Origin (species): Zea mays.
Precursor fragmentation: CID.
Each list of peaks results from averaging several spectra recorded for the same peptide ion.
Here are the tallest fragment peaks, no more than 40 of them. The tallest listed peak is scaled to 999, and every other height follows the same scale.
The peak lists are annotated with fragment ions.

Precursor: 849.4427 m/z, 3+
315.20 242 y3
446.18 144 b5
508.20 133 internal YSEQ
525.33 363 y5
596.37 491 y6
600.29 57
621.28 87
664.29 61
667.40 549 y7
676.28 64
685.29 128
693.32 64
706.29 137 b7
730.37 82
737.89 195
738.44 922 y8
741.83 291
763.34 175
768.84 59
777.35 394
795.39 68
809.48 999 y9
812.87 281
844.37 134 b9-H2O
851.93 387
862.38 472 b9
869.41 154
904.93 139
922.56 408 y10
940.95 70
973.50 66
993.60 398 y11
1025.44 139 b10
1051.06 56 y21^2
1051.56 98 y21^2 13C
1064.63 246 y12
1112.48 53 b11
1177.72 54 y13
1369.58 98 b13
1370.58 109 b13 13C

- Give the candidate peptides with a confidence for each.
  {"ATADSPYGVYSEQIAAIAAAAPLPAK": 0.99}